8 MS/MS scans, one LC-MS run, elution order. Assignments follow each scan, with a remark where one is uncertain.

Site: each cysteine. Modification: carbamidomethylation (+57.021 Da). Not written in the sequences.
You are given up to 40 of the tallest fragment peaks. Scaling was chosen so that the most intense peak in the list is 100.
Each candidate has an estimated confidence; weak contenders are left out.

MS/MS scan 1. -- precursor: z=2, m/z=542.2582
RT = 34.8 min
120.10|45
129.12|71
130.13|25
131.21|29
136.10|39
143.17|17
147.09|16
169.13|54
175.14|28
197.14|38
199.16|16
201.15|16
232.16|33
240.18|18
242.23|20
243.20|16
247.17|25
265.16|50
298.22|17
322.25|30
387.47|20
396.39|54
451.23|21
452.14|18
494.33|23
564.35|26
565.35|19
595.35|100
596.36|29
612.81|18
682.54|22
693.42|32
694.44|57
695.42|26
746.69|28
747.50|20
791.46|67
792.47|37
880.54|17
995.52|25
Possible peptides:
  EYPVTFDGR	95%
Share of listed intensity explained: 50% | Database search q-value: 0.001 | Order not fixed by the main ion series: E1-Y2, F6-D7
Ions assigned:
120.10|45 [immonium F]
129.12|71 [n/a]
130.13|25 [n/a]
131.21|29 [n/a]
136.10|39 [immonium Y]
143.17|17 [n/a]
147.09|16 [n/a]
169.13|54 [n/a]
175.14|28 [y1]
197.14|38 [n/a]
199.16|16 [n/a]
201.15|16 [n/a]
232.16|33 [y2]
240.18|18 [n/a]
242.23|20 [n/a]
243.20|16 [n/a]
247.17|25 [n/a]
265.16|50 [a2]
298.22|17 [y5^2]
322.25|30 [n/a]
387.47|20 [y7-H2O^2]
396.39|54 [y7^2]
451.23|21 [n/a]
452.14|18 [n/a]
494.33|23 [y4]
564.35|26 [n/a]
565.35|19 [n/a]
595.35|100 [y5]
596.36|29 [y5+i]
612.81|18 [n/a]
682.54|22 [n/a]
693.42|32 [n/a]
694.44|57 [y6]
695.42|26 [y6+i]
746.69|28 [n/a]
747.50|20 [n/a]
791.46|67 [y7]
792.47|37 [y7+i]
880.54|17 [n/a]
995.52|25 [n/a]

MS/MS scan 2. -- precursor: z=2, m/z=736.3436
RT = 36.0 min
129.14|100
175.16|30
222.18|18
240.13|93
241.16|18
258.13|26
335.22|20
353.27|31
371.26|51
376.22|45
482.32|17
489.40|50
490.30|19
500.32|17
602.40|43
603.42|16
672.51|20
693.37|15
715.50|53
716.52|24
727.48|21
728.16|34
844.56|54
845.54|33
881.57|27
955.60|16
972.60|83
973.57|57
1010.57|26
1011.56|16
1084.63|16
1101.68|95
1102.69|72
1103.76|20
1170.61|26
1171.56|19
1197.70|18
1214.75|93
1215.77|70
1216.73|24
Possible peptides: no reliable match

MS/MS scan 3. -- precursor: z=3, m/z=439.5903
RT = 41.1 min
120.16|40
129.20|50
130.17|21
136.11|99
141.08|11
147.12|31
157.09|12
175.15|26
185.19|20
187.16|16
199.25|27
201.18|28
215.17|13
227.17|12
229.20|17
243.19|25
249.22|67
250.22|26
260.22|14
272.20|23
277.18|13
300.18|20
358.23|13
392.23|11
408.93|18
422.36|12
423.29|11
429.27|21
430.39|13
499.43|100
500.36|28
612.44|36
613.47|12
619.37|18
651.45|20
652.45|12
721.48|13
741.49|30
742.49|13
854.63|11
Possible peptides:
  YIADLEIPVKR	95%
Share of listed intensity explained: 44% | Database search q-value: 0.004 | Order not fixed by the main ion series: Y1-I2, A3-D4, P8-K10
Ions assigned:
120.16|40 [n/a]
129.20|50 [n/a]
130.17|21 [n/a]
136.11|99 [immonium Y]
141.08|11 [n/a]
147.12|31 [n/a]
157.09|12 [y1-H2O]
175.15|26 [y1]
185.19|20 [n/a]
187.16|16 [n/a]
199.25|27 [n/a]
201.18|28 [n/a]
215.17|13 [n/a]
227.17|12 [n/a]
229.20|17 [n/a]
243.19|25 [n/a]
249.22|67 [a2]
250.22|26 [n/a]
260.22|14 [n/a]
272.20|23 [n/a]
277.18|13 [b2]
300.18|20 [n/a]
358.23|13 [n/a]
392.23|11 [n/a]
408.93|18 [n/a]
422.36|12 [n/a]
423.29|11 [n/a]
429.27|21 [n/a]
430.39|13 [n/a]
499.43|100 [y4]
500.36|28 [y4+i]
612.44|36 [y5]
613.47|12 [y5+i]
619.37|18 [n/a]
651.45|20 [n/a]
652.45|12 [n/a]
721.48|13 [n/a]
741.49|30 [y6]
742.49|13 [y6+i]
854.63|11 [y7]

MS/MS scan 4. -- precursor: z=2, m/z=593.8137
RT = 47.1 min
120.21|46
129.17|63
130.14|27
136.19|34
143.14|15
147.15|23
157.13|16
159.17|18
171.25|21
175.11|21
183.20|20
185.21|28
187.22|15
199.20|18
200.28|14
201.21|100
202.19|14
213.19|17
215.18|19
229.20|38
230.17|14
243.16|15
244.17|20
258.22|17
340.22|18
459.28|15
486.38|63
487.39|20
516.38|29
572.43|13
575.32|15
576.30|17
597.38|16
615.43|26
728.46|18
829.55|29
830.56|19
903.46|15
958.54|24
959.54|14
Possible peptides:
  DLETLEPLEK	95%
Share of listed intensity explained: 52% | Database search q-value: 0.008 | Order not fixed by the main ion series: D1-L2, P7-E9
Ions assigned:
120.21|46 [n/a]
129.17|63 [y1-H2O]
130.14|27 [n/a]
136.19|34 [n/a]
143.14|15 [n/a]
147.15|23 [y1]
157.13|16 [n/a]
159.17|18 [n/a]
171.25|21 [n/a]
175.11|21 [n/a]
183.20|20 [n/a]
185.21|28 [n/a]
187.22|15 [n/a]
199.20|18 [n/a]
200.28|14 [n/a]
201.21|100 [a2]
202.19|14 [n/a]
213.19|17 [n/a]
215.18|19 [n/a]
229.20|38 [b2]
230.17|14 [n/a]
243.16|15 [n/a]
244.17|20 [n/a]
258.22|17 [y2-H2O]
340.22|18 [b3-H2O]
459.28|15 [b4]
486.38|63 [y4]
487.39|20 [y4+i]
516.38|29 [n/a]
572.43|13 [b5]
575.32|15 [n/a]
576.30|17 [n/a]
597.38|16 [y5-H2O]
615.43|26 [y5]
728.46|18 [y6]
829.55|29 [y7]
830.56|19 [y7+i]
903.46|15 [n/a]
958.54|24 [y8]
959.54|14 [y8+i]

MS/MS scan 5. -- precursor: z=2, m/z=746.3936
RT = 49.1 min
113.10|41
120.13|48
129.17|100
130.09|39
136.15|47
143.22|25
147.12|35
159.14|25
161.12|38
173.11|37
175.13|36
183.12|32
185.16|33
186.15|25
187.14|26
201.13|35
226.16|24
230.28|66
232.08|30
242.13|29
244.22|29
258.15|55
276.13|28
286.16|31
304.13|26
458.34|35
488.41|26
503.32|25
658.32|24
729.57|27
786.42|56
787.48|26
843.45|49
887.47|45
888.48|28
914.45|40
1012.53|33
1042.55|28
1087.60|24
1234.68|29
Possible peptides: unassigned

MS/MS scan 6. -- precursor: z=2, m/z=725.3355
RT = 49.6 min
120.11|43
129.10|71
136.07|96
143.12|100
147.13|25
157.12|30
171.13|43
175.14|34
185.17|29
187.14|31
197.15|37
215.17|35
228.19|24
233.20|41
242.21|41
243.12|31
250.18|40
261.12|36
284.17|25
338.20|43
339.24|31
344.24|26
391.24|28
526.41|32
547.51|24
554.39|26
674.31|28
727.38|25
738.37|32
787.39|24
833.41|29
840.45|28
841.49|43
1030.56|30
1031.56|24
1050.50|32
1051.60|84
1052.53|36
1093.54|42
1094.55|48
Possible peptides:
  AAVNAGNDM(ox)SELNK	85%
Share of listed intensity explained: 24% | Order not fixed by the main ion series: A5-L12
Ions assigned:
120.11|43 [n/a]
129.10|71 [y1-H2O]
136.07|96 [n/a]
143.12|100 [b2]
147.13|25 [y1]
157.12|30 [n/a]
171.13|43 [n/a]
175.14|34 [n/a]
185.17|29 [n/a]
187.14|31 [n/a]
197.15|37 [n/a]
215.17|35 [n/a]
228.19|24 [n/a]
233.20|41 [n/a]
242.21|41 [b3]
243.12|31 [n/a]
250.18|40 [n/a]
261.12|36 [y2]
284.17|25 [n/a]
338.20|43 [b4-H2O]
339.24|31 [n/a]
344.24|26 [n/a]
391.24|28 [n/a]
526.41|32 [n/a]
547.51|24 [n/a]
554.39|26 [n/a]
674.31|28 [n/a]
727.38|25 [n/a]
738.37|32 [n/a]
787.39|24 [n/a]
833.41|29 [n/a]
840.45|28 [n/a]
841.49|43 [n/a]
1030.56|30 [n/a]
1031.56|24 [n/a]
1050.50|32 [n/a]
1051.60|84 [n/a]
1052.53|36 [n/a]
1093.54|42 [n/a]
1094.55|48 [y10]

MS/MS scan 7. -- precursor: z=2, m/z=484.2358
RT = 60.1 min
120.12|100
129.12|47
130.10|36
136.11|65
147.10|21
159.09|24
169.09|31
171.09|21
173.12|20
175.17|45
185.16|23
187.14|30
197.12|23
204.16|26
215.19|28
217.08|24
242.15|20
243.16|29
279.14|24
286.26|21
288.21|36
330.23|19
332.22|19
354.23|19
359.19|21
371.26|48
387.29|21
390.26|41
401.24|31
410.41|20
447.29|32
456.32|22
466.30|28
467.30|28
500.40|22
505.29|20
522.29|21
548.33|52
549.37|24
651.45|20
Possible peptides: no confident match

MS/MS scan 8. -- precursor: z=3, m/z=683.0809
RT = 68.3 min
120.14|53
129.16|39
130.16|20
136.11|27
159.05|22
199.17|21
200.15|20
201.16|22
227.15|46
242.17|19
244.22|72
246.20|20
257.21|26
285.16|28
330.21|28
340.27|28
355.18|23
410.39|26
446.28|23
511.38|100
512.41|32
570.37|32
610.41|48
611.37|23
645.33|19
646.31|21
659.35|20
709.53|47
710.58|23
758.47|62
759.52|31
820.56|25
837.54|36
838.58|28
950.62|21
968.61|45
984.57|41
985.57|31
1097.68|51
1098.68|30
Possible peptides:
  AKIGAFAVPEIIQVVPGLPK	99%
Share of listed intensity explained: 72% | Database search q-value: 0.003 | Order not fixed by the main ion series: A1-A7, P9-E10, P16-L18, P19-K20
Ions assigned:
120.14|53 [immonium F]
129.16|39 [y1-H2O]
130.16|20 [n/a]
136.11|27 [n/a]
159.05|22 [n/a]
199.17|21 [n/a]
200.15|20 [n/a]
201.16|22 [n/a]
227.15|46 [y2-NH3]
242.17|19 [n/a]
244.22|72 [y2]
246.20|20 [n/a]
257.21|26 [n/a]
285.16|28 [n/a]
330.21|28 [b7^2]
340.27|28 [y3-NH3]
355.18|23 [y7^2]
410.39|26 [n/a]
446.28|23 [n/a]
511.38|100 [y5]
512.41|32 [y5+i]
570.37|32 [b6-H2O]
610.41|48 [y6]
611.37|23 [y6+i]
645.33|19 [y12^2]
646.31|21 [n/a]
659.35|20 [b7]
709.53|47 [y7]
710.58|23 [y7+i]
758.47|62 [b8]
759.52|31 [b8+i]
820.56|25 [y8-NH3]
837.54|36 [y8]
838.58|28 [n/a]
950.62|21 [y9]
968.61|45 [n/a]
984.57|41 [b10]
985.57|31 [b10+i]
1097.68|51 [b11]
1098.68|30 [b11+i]

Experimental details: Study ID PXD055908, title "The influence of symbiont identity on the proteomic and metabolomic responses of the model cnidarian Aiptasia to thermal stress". Taxonomy: Exaiptasia diaphana. Experimental condition: material: host tissue fraction (symbionts removed). The digesting enzyme was trypsin. Acquisition: HCD on Orbitrap Fusion Lumos. Fragment tolerance: 0.5 m/z.